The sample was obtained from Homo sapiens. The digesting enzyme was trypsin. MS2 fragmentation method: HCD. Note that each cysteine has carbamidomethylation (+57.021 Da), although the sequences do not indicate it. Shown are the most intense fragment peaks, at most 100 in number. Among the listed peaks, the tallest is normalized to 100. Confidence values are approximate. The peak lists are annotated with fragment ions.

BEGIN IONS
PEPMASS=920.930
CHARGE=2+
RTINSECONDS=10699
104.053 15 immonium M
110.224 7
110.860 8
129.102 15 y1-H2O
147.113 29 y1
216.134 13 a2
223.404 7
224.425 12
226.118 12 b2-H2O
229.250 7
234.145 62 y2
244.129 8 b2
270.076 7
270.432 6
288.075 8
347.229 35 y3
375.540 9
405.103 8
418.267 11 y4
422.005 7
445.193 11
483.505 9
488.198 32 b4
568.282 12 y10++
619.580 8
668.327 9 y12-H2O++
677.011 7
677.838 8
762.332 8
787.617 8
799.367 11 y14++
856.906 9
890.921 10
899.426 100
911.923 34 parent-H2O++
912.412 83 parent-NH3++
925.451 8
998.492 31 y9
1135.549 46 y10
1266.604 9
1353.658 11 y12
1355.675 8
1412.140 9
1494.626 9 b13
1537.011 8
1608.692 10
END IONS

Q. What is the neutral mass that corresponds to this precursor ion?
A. Multiplying (m/z − 1.00728) by 2 gives a neutral mass of 1839.845 Da.

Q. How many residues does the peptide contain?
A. 16 residues in total.

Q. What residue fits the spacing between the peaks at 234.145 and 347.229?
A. Here the gap is 113.084, a match for leucine or isoleucine (L/I) with its residue mass of 113.084.

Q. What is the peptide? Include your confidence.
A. [+43.0058]-SIEDFAHSSFQMALSK
Match probability: 99%
Lower-ranked matches: none